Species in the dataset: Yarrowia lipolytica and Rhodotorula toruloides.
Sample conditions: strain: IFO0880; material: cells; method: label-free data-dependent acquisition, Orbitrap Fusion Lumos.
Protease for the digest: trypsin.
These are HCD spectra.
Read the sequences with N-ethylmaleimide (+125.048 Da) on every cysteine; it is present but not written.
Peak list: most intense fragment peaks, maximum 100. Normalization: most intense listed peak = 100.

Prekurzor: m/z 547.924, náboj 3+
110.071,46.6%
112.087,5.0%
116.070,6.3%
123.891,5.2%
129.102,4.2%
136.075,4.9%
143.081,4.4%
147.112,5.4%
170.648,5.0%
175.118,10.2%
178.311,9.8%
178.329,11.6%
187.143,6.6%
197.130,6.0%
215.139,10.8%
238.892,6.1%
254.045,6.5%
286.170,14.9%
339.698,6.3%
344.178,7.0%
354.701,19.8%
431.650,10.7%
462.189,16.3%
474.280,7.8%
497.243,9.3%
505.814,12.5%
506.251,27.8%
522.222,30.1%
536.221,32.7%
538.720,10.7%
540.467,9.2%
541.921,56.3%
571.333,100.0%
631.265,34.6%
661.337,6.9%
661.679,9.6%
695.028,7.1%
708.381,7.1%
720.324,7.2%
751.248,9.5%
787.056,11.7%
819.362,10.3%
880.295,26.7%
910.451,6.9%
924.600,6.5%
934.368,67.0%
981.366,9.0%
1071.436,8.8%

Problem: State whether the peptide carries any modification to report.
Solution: Yes, modified as follows: deamidation on N8.

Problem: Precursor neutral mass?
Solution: A neutral mass of 1640.750 Da follows from (m/z − 1.00728) × 3.

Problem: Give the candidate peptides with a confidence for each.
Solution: REETDTSN[Deamidated]HPLWR, probability 0.98

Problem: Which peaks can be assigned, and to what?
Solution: 571.333 -> y4; 934.368 -> b8; 541.921 -> p-H2O 3+; 110.071 -> imm(H); 631.265 -> b5; 536.221 -> b9 2+; 506.251 -> y8 2+; 354.701 -> y5 2+; 286.170 -> y4 2+; 175.118 -> y1; 497.243 -> y8-H2O 2+; 1071.436 -> b9; 474.280 -> y3; 708.381 -> y5; 910.451 -> y7; 112.087 -> imm(R-NH3)

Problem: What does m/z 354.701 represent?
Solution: Peak at m/z 354.701, assigned y5 2+: the last 5 residues (HPLWR), charge 2+.